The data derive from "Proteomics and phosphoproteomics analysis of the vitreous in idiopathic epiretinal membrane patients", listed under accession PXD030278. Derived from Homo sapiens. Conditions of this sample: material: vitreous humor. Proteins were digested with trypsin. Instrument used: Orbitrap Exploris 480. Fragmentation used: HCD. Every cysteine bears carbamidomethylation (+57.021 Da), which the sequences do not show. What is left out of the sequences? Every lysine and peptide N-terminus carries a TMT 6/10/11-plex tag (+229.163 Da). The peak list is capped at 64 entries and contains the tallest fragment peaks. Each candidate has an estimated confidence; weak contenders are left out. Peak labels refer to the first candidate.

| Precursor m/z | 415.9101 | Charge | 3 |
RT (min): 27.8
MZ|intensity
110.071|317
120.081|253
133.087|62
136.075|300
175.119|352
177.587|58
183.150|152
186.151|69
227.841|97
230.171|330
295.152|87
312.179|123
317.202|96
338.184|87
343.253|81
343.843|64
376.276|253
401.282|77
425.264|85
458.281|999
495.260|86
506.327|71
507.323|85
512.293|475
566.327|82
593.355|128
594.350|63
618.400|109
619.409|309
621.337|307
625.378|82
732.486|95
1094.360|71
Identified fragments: 175.119 is y1 +R | 312.179 is y2 +H | 425.264 is y3 +L | 512.293 is y4 +S | 625.378 is y5 +I | 343.253 is b1 +L | 458.281 is b2 +D | 621.337 is b3 +Y | 295.152 is y2-NH3 | 495.260 is y4-NH3 | 593.355 is a3 | 338.184 is int. SLH | 110.071 is H immonium | 136.075 is Y immonium | 230.171 is cleaved tag
Likeliest peptide: LDYISLHR (confidence 0.99)
Matched intensity: 65%
Bond coverage: 7 of 7
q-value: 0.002
Source protein: Alpha-L-iduronidase (IDUA, P35475)
Residues: 256-263
Taxon: Homo sapiens